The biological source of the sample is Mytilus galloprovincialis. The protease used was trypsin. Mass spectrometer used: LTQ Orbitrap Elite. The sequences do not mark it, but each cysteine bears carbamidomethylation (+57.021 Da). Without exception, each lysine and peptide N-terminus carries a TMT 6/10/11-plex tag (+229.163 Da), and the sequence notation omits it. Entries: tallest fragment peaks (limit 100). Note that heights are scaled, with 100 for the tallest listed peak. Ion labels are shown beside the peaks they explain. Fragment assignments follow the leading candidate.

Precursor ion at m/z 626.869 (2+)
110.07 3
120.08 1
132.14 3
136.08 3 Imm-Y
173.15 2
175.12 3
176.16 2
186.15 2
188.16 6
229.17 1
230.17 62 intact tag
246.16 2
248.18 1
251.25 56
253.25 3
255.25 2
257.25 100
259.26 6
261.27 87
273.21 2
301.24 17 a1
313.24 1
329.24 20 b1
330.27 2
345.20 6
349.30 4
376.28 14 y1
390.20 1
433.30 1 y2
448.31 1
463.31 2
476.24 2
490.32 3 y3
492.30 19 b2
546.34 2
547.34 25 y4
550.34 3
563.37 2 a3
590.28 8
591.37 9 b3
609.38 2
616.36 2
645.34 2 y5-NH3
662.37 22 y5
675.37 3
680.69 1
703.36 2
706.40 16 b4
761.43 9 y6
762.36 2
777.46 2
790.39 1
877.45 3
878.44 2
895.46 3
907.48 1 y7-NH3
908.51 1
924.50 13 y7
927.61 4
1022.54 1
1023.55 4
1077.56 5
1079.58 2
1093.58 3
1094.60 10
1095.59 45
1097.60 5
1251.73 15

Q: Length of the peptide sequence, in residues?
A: The peptide is 8 residues long.

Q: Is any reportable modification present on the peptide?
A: No reportable modification.

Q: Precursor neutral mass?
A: 1251.723 Da, where the mass equals 2 times (m/z − 1.00728).

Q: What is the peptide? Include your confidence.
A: VYVDGGGK - confident

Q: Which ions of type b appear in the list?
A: b1, b2, b3 and b4.

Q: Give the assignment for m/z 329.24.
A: Peak at m/z 329.24, assigned b1: the first residue (V), charge 1+.

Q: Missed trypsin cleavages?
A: There are none.

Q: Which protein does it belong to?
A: Uncharacterized protein (MGAL_10B051089, A0A8B6C316), residues 62 to 69.